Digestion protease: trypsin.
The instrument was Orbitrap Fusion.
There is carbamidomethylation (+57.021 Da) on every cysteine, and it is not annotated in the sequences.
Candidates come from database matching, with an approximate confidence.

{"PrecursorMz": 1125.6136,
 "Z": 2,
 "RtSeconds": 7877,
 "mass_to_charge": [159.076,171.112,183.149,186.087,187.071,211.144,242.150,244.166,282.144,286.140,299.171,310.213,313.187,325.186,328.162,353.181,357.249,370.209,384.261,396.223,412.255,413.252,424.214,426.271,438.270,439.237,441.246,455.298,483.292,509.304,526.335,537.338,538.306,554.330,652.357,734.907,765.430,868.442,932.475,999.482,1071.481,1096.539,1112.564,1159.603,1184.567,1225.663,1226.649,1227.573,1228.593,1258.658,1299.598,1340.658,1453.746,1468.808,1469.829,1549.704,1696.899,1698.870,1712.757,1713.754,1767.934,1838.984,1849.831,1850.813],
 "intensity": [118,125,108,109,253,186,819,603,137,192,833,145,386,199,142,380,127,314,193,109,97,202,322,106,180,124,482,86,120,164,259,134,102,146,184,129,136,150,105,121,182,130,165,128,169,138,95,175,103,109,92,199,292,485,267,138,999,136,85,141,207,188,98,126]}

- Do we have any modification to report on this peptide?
  No, nothing to report.

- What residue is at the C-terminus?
  Lysine (K)

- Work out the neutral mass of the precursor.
  2249.213 Da, i.e. (m/z − 1.00728) × 2.

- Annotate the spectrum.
  242.150 (b2), 244.166 (y2), 282.144 (b3-NH3), 299.171 (b3), 310.213 (internal-PLV), 313.187 (internal-GIAA), 357.249 (y3), 370.209 (internal-QGIA), 384.261 (a4), 412.255 (b4), 439.237 (internal-PMPL), 455.298 (a5), 483.292 (b5), 526.335 (a6), 537.338 (internal-PLVNI), 538.306 (internal-PMPLV), 554.330 (b6), 734.907 (y13++), 932.475 (y8), 1159.603 (y10), 1468.808 (y13), 1696.899 (y15), 1767.934 (y16), 1838.984 (y17)

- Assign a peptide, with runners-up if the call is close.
  IQGIAAPMPLVNIDTDMIIPK
Match probability: 0.99
Looks chimeric with: DAVAGSNMNEGGSYGIHYSYDLGGGASFEAGYR, charge 3, m/z 1124.82; its peaks: 187.071 (b2), 286.140 (b3), 1071.481 (y11), 1184.567 (y12), 1299.598 (y13), 1712.757 (y16)